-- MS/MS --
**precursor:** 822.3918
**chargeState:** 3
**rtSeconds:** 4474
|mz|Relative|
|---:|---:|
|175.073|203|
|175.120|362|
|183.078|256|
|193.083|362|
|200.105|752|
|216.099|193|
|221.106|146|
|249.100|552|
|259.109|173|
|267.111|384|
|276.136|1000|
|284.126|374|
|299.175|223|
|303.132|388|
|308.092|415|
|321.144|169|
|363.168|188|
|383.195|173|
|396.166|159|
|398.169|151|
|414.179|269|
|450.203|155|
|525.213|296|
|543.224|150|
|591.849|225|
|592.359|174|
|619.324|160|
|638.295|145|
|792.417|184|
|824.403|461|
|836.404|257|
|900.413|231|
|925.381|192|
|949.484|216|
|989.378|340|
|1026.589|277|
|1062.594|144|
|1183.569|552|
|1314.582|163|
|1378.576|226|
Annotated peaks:
y(2)	193.083
y(3)	321.144
b(2)	200.105
b(3)	299.175
b(8)	900.413
y(2)-18	175.073
y(3)-18	303.132
y(4)-18	450.203
b(2)-17	183.078
internal-PAD	284.126
internal-FQS	363.168
internal-PADV	383.195
internal-NPAD	398.169
Sequence: AQVETNEQGTESKNPADVVFQSS, 0.60; else something unlisted, 0.40
Observed mass: 2464.154 Da

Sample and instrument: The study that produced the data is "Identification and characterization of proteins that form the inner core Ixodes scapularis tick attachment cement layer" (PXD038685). Species in the dataset: Ixodes scapularis and Oryctolagus cuniculus. Laser-captured cement from skin cryosections extracted in urea buffer, reduced (TCEP), alkylated (iodoacetamide), trypsin-digested in solution; nanoflow reversed-phase C18 LC-MS/MS on Easy NanoLC II with Q Exactive, searched against tick and rabbit proteins. Sample details: extract: urea protein extract, trypsin digest. The sample was digested using trypsin. The instrument was Q Exactive HF.